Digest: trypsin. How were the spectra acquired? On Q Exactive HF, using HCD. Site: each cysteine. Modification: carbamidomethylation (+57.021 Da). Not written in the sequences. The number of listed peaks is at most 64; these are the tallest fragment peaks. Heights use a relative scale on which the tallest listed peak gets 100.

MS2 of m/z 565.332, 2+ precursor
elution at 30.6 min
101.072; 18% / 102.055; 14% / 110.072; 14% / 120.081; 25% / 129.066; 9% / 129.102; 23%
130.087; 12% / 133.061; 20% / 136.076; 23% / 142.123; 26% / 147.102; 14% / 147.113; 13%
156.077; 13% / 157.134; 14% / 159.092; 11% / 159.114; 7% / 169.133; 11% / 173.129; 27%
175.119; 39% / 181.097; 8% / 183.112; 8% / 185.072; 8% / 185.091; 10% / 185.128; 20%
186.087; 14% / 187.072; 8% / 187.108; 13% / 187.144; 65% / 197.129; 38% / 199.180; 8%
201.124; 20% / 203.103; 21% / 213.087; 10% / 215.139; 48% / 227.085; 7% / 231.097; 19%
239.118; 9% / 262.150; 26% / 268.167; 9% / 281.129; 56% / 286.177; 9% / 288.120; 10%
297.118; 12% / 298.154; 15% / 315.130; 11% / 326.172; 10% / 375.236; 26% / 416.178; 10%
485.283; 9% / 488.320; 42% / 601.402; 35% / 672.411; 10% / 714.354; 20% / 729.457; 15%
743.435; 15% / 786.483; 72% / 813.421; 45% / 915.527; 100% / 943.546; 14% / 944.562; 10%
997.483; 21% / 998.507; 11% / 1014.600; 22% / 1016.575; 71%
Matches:
- ITEGQIILSR (prob. 99%)
Elemental formula: C49H88N14O16
Monoisotopic mass: 1128.6503 Da
Matched intensity: 57%
Measured neutral mass: 1128.649 Da
Specificity: one end was not made by the enzyme
Annotation:
| m/z | ion |
|---|---|
| 175.119 | y1 +R |
| 262.150 | y2 +S |
| 375.236 | y3 +L |
| 488.320 | y4 +I |
| 601.402 | y5 +I |
| 729.457 | y6 +Q |
| 786.483 | y7 +G |
| 915.527 | y8 +E |
| 1016.575 | y9 +T |
| 215.139 | b2 +IT |
| 197.129 | b2-18 |
| 326.172 | b3-18 |
| 187.144 | a2 |
| 173.129 | LS-28 internal |
| 183.112 | LS-18 internal |
| 186.087 | GQ internal |
| 187.072 | EG internal |
| 201.124 | LS internal |
| 203.103 | TE-28 internal |
| 213.087 | TE-18 internal |
| 231.097 | TE internal |
| 288.120 | TEG internal |
| 297.118 | EGQ-18 internal |
| 315.130 | EGQ internal |
| 416.178 | TEGQ internal |
| 101.072 | imm Q |
| 102.055 | imm E |